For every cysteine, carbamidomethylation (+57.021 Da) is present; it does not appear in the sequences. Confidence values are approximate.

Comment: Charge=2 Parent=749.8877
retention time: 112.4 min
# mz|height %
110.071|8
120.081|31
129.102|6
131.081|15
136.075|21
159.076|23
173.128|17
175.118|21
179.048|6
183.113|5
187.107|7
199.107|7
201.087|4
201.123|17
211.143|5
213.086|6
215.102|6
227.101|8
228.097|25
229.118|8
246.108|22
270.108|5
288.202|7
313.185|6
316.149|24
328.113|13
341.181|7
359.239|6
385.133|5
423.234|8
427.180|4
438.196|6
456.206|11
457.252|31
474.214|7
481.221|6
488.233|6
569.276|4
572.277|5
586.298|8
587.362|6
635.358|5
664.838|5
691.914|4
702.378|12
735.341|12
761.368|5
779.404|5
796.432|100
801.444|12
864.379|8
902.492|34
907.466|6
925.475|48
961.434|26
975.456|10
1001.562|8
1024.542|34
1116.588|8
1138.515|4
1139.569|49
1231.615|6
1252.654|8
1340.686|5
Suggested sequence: LGPDDVTVDIDAIR, very high, 99%
Formula: C64H107N17O24 | Calculated mass: 1497.7675 Da | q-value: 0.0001 | Species: Mus musculus | Precursor neutral mass: 1497.761 Da
Assignments:
  175.118 y1
  288.202 y2
  359.239 y3
  664.838 y12++
  702.378 y6
  801.444 y7
  902.492 y8
  1001.562 y9
  1116.588 y10
  1231.615 y11

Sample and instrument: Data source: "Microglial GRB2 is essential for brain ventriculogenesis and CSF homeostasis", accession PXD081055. Organism of origin: Mus musculus. Recorded for this sample: material: whole brain; genotype: wild type (Grb2 fl/fl control). Digested with trypsin. Acquisition: HCD on Q Exactive Plus.